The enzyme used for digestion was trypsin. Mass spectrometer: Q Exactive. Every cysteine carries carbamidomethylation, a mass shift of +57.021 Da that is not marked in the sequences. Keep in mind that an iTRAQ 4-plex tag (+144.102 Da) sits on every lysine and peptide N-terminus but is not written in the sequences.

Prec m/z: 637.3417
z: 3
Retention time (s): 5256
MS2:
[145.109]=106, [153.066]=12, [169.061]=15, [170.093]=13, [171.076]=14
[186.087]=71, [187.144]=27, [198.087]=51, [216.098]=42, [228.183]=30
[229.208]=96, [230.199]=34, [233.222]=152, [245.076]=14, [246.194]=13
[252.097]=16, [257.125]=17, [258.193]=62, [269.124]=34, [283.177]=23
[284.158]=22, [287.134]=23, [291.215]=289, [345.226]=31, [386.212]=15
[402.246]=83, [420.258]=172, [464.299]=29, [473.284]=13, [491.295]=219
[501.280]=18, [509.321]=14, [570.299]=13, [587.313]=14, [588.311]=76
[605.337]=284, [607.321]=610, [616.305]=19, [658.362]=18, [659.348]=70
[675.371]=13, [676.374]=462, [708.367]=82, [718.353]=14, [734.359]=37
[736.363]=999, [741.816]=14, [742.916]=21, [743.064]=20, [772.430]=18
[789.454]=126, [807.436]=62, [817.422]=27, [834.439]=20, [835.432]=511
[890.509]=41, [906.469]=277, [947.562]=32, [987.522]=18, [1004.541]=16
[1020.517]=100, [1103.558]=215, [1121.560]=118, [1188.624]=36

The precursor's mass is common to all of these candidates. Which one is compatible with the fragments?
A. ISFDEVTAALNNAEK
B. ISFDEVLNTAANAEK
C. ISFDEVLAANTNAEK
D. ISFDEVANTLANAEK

Option: D; peptide: ISFDEVANTLANAEK.

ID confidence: 99%
Interpreted peaks: whole tag (145.109); internal AN (186.087); internal NT-H2O (198.087); internal NT (216.098); a1 (230.199); internal DE (245.076); internal ANA (257.125); b1 (258.193); internal ANT-H2O (269.124); internal ANT (287.134); y1 (291.215); b2 (345.226); y2-H2O (402.246); y2 (420.258); a3 (464.299); y3-H2O (473.284); y3 (491.295); y4-NH3 (588.311); y4 (605.337); b4 (607.321); y5-H2O (658.362); y5-NH3 (659.348); y5 (676.374); a5 (708.367); b5-H2O (718.353); b5 (736.363); y6-NH3 (772.430); y6 (789.454); a6 (807.436); b6-H2O (817.422); b6 (835.432); y7 (890.509); b7 (906.469); y8-NH3 (987.522); y8 (1004.541); b8 (1020.517); b9-H2O (1103.558); b9 (1121.560)